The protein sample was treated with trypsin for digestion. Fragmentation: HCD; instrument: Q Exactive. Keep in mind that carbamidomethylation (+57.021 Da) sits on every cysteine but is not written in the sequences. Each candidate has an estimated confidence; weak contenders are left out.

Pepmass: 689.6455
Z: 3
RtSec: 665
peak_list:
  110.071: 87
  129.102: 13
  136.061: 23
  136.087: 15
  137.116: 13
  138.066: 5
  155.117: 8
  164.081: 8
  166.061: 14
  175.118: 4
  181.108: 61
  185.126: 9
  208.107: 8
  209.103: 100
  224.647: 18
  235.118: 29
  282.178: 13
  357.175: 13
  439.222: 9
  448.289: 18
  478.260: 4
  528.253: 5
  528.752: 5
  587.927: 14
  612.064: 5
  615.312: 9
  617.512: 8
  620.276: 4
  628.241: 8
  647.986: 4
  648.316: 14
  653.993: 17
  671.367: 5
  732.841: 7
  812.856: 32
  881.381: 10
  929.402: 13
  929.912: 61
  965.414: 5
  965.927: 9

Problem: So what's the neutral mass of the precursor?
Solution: Neutral mass: 2065.915 Da; formula: (m/z − 1.00728) × 3.

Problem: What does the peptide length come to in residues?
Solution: 17 residues long.

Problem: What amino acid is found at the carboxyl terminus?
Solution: It is arginine (R).

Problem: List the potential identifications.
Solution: HAPHCLSEEEGEQDR[Label:13C(6)15N(4)]PR[Label:13C(6)15N(4)]
ID confidence: 99%

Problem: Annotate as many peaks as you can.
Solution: H immonium at 110.071 | a2 at 181.108 | y1 at 185.126 | b2 at 209.103 | y3²⁺ at 224.647 | int PH at 235.118 | y2 at 282.178 | y7²⁺ at 439.222 | y3 at 448.289 | y14³⁺ at 587.927 | y15³⁺ at 620.276 | y12²⁺ at 732.841 | y13²⁺ at 812.856 | y14²⁺ at 881.381 | y15²⁺ at 929.912